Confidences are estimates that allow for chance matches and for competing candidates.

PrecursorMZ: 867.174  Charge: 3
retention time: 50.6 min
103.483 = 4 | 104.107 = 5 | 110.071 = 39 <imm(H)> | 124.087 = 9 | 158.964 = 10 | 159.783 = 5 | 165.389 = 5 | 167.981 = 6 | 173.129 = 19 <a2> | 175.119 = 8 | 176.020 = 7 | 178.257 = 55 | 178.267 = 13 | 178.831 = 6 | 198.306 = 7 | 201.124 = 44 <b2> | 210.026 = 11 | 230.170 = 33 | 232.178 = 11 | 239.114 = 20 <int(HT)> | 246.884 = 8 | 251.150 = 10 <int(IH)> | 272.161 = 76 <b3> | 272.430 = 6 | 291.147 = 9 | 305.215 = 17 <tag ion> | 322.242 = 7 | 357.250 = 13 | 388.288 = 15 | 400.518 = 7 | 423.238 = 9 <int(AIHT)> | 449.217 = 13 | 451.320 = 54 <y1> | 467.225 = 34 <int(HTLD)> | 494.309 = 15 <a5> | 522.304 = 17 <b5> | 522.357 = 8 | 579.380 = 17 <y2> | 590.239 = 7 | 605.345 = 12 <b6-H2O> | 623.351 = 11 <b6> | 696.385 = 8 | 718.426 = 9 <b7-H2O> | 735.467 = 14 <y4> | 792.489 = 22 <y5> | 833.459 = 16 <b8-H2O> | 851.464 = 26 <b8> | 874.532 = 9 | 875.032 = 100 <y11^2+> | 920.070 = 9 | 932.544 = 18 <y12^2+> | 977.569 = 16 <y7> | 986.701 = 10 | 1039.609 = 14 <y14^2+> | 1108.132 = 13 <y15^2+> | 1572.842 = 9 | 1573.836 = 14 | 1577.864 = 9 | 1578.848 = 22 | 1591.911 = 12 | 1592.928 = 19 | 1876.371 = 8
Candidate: TVAIHTLDPEK(tmtpro)LGQGGVQK(tmtpro) (0.99)
Mods: a TMTpro tag on K11 and a TMTpro tag on K19
Molecular formula: C103[13C]14H197N27[15N]4O34
Monoisotopic mass: 2598.4990 Da
Bonds covered: 12 of 18
From protein: Complement C3 (C3, P01027)
Location: 941-959
Taxon: Mus musculus

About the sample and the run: Material from Mus musculus was analysed. The protease here was trypsin. Instrument and fragmentation method: Orbitrap Fusion Lumos, HCD.